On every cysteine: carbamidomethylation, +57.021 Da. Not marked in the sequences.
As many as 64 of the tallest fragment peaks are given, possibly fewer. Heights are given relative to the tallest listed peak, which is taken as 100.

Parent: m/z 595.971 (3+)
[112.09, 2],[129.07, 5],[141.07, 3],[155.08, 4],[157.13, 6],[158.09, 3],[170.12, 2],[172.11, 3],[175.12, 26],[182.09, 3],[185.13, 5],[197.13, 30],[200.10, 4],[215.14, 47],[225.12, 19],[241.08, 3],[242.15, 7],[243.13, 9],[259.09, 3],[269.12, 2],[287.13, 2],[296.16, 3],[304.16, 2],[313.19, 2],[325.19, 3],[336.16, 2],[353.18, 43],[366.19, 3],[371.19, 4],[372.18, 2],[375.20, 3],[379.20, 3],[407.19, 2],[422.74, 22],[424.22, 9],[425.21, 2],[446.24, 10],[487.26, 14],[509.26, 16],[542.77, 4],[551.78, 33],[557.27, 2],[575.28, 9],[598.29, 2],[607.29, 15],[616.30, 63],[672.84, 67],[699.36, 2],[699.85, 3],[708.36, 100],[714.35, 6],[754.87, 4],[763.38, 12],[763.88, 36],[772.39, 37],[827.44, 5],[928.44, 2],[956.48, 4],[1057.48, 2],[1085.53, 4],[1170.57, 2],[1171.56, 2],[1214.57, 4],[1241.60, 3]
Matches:
- ELQALEEELREAAER, 99%
Calculated mass: 1784.8905 Da | Precursor neutral mass: 1784.891 Da
Fragment assignments: [(175.12, "y(1)+"), (304.16, "y(2)+"), (375.20, "y(3)+"), (446.24, "y(4)+"), (575.28, "y(5)+"), (366.19, "y(6)++"), (422.74, "y(7)++"), (487.26, "y(8)++"), (551.78, "y(9)++"), (616.30, "y(10)++"), (672.84, "y(11)++"), (708.36, "y(12)++"), (772.39, "y(13)++"), (243.13, "b(2)+"), (371.19, "b(3)+"), (158.09, "y(1)-NH3+"), (287.13, "y(2)-NH3+"), (557.27, "y(5)-H2O+"), (714.35, "y(6)-NH3+"), (827.44, "y(7)-NH3+"), (956.48, "y(8)-NH3+"), (1085.53, "y(9)-NH3+"), (542.77, "y(9)-H2O++"), (1214.57, "y(10)-NH3+"), (607.29, "y(10)-H2O++"), (699.36, "y(12)-H2O++"), (699.85, "y(12)-NH3++"), (763.38, "y(13)-H2O++"), (763.88, "y(13)-NH3++"), (225.12, "b(2)-H2O+"), (353.18, "b(3)-H2O+"), (424.22, "b(4)-H2O+"), (215.14, "a(2)+"), (157.13, "internal AL-CO"), (172.11, "internal QA-CO"), (185.13, "internal AL"), (200.10, "internal QA"), (241.08, "internal EE-H2O"), (242.15, "internal LQ"), (259.09, "internal EE"), (313.19, "internal LQA"), (372.18, "internal LEE"), (112.09, "Imm-R-NH3")]

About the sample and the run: Recorded for this sample: run type: standard. The spectra were recorded with HCD fragmentation. Material: synthetic peptides.